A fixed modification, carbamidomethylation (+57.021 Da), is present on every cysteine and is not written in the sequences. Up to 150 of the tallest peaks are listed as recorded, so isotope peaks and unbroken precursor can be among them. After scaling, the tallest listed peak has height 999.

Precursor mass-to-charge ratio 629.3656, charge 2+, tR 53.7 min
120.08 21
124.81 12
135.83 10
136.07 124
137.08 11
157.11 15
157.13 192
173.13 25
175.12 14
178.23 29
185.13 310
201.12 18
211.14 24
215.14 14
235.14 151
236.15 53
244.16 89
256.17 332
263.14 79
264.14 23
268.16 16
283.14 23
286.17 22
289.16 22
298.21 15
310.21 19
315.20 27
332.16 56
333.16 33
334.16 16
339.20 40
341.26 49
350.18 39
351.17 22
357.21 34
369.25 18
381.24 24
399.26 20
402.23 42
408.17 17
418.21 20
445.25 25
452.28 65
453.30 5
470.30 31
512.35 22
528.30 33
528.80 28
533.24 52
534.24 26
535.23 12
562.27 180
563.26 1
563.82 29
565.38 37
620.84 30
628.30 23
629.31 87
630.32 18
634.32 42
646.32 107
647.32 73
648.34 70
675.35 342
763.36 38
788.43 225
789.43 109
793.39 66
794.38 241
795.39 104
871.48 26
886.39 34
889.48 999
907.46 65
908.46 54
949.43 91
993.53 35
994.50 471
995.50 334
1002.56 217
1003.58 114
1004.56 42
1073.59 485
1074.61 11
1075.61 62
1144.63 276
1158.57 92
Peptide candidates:
1. IAALTLICSAPK (99%)
Modified residues: only the fixed ones | Formula: C56H100N14O16S | Monoisotopic mass: 1256.7162 Da | Precursor mass error: +0.3 ppm | Share of listed intensity explained: 55% | Cleavages seen: 10 of 11
Assigned peaks: y8 889.48, y10 1073.59, y6 675.35, b3 256.17, b2 185.13, y11 1144.63, y7 788.43, y9 1002.56, a2 157.13, y5 562.27, y2 244.16, b5-H2O 452.28, a4 341.26, y4 402.23, b6-H2O 565.38, int AALT 357.21, y10-H2O 2+ 528.30, b5 470.30, precursor-NH3 2+ 620.84, y11-H2O 2+ 563.82, y10-NH3 2+ 528.80, y3 315.20, y8-H2O 871.48, y8 2+ 445.25, int ALT 286.17, b4 369.25, int LT 215.14, y10 isotope 1074.61

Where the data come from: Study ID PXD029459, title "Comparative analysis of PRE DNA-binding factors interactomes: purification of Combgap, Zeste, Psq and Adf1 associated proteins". Organism of origin: Drosophila melanogaster. Recorded for this sample: strain: S2 cells; material: nuclear extract; extract: immunoprecipitation eluate. Digestion of the proteins employed trypsin. Instrument used: Orbitrap Fusion Lumos.